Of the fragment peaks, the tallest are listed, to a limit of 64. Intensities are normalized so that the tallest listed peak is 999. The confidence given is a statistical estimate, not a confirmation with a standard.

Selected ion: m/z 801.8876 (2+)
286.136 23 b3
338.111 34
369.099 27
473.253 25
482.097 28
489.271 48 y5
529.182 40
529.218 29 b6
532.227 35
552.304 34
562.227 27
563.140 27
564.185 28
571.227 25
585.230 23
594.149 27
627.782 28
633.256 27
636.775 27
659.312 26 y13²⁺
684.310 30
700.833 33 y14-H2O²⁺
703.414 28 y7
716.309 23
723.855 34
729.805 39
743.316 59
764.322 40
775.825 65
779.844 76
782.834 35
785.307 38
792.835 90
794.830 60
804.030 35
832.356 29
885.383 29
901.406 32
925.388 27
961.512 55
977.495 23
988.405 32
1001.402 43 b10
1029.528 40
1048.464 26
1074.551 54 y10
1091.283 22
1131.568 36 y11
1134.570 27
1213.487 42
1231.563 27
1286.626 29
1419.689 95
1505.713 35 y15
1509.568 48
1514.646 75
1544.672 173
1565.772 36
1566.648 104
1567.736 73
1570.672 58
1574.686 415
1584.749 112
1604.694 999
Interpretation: PSTGEGNEQTITVGGR
Confidence: 70%
Other possibilities: something else 30%

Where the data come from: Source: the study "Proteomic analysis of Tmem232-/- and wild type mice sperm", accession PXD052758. The biological material was derived from Mus musculus. Experimental condition: material: sperm from caudal epididymis; time: 8 weeks old; multiplexed genotypes: Tmem232 knockout and wild type. Cleaved with trypsin. The peptides were measured on timsTOF Pro. These are deconvoluted peaks, so an ion of higher charge, the precursor included, can appear at its 1+ m/z.